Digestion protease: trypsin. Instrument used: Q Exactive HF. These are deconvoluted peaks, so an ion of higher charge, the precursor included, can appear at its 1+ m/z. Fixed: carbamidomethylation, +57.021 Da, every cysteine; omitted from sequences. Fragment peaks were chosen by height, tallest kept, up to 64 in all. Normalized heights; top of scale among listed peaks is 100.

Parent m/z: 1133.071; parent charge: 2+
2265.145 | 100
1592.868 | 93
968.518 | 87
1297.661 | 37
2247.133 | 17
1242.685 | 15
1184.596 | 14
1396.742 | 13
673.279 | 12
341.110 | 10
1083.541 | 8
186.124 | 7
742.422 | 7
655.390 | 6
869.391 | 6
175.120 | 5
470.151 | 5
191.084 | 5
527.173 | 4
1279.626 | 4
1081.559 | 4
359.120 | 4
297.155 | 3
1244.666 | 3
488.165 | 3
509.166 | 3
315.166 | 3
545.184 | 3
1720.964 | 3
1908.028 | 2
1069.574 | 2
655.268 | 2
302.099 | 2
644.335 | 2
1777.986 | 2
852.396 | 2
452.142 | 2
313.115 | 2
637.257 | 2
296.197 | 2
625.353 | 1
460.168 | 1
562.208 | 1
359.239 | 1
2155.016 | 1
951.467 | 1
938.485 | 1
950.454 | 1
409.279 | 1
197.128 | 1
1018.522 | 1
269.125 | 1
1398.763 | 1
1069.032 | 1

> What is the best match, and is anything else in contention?
EGGDEGKPVVLTDPESPAGAAIR - 0.99

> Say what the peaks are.
175.120 → y1
186.124 → internal GK
197.128 → internal PV
296.197 → internal PVV
297.155 → internal PAGA
302.099 → internal GDE
315.166 → internal EGK
341.110 → b4-H2O
359.120 → b4
359.239 → y3
409.279 → internal PVVL
460.168 → a5
470.151 → b5-H2O
488.165 → b5
527.173 → b6-H2O
545.184 → b6
625.353 → internal PVVLTD
655.268 → b7-H2O
655.390 → y7
673.279 → b7
742.422 → y8
869.391 → b9
950.454 → b10-H2O
968.518 → y10
1081.559 → b11
1083.541 → y11
1184.596 → y12
1279.626 → b13-H2O
1396.742 → y14
1592.868 → y16
1720.964 → y17
1777.986 → y18
2265.145 → precursor

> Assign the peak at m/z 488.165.
m/z 488.165, ion b5, the first 5 residues (EGGDE), charge 1+.

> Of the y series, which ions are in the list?
y1, y3, y7, y8, y10, y11, y12, y14, y16, y17 and y18.

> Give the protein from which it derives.
Iron-sulfur cluster carrier protein (ylxH, A0ABY3Z0D8), residues 338 to 360.

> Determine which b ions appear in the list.
b4, b5, b6, b7, b9 and b11.